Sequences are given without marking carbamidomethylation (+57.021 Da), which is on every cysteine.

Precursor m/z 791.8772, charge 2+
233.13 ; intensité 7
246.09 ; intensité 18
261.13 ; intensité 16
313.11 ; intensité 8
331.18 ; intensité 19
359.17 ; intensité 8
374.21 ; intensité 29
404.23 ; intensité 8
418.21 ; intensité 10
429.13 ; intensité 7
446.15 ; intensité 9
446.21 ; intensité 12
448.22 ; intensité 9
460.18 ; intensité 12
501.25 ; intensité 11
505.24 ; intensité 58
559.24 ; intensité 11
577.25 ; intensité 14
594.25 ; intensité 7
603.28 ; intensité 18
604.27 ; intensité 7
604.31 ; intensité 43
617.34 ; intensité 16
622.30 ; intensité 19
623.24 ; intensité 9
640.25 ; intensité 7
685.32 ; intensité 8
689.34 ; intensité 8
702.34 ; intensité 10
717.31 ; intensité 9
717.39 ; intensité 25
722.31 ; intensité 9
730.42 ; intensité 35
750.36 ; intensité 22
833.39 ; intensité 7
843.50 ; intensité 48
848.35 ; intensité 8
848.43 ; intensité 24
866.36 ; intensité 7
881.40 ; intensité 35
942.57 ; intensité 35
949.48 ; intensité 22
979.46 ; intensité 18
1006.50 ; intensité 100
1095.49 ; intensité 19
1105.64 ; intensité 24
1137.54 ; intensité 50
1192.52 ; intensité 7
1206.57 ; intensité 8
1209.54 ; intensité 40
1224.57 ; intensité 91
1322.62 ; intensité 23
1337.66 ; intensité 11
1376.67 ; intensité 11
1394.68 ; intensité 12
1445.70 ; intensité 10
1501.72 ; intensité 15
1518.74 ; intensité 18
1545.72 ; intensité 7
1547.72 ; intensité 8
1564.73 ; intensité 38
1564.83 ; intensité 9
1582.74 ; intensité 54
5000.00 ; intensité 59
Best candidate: GMGLSMGTMIVGWDK
Estimated probability: 99%
Could also be: n/a
Chemical formula: C68H111N17O20S3
Mass error: +2.8 ppm
Explained intensity: 47%
Bonds covered: 11 of 14
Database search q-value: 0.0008
Measured neutral mass: 1581.740 Da
Order not shown by the fragments: G1-M2, W13-K15
Peaks accounted for:
246.09  b3+
331.18  a4+
359.17  b4+
418.21  a5+
446.21  b5+
448.22  y3+
505.24  y4+
559.24  b6-H2O+
577.25  b6+
604.31  y5+
717.31  b8-H2O+
717.39  y6+
848.35  b9-H2O+
848.43  y7+
866.36  b9+
949.48  y8+
1006.50  y9+
1137.54  y10+
1206.57  y11-H2O+
1224.57  y11+
1337.66  y12+
1376.67  y13-H2O+
1394.68  y13+
1582.74  prec+

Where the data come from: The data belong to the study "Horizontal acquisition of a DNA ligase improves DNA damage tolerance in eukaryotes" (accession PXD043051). The sample analysed here came from Adineta vaga. The sample: material: whole animal soluble protein extract. Proteins were proteolysed with trypsin. Analysis was carried out on timsTOF Pro.